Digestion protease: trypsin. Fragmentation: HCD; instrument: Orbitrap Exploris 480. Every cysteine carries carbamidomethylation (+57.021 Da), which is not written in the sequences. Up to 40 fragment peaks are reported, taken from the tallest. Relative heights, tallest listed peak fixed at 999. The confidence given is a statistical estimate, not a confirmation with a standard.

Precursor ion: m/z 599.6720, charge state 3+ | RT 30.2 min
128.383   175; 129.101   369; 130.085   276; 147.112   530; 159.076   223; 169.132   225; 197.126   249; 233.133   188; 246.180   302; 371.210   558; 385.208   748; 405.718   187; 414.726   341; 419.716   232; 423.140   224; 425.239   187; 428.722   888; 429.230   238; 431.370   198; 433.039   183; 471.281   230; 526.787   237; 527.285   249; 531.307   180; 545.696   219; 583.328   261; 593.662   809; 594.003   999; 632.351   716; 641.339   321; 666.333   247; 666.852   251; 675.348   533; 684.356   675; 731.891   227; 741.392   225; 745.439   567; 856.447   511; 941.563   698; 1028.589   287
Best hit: RVFQTHSPVIDSIAVK [very strong]
PTMs: none
Elemental formula: C81H133N23O23
Intensity explained: 76%
Backbone bonds with an ion: 9 of 15
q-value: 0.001
Assignments: 129.101 -> y1-H2O; 130.085 -> y1-NH3; 147.112 -> y1; 169.132 -> internal PV-CO; 197.126 -> internal PV; 246.180 -> y2; 385.208 -> b6^2; 419.716 -> b7-H2O^2; 425.239 -> internal PVID; 428.722 -> b7^2; 429.230 -> internal IDSI; 471.281 -> y9^2; 526.787 -> b9^2; 527.285 -> b9^2 13C; 531.307 -> b4; 583.328 -> b10^2; 593.662 -> p-H2O^3; 594.003 -> p-NH3^3; 632.351 -> b5; 675.348 -> b12-H2O^2; 684.356 -> b12^2; 731.891 -> b13-H2O^2; 745.439 -> y7; 856.447 -> b7; 941.563 -> y9; 1028.589 -> y10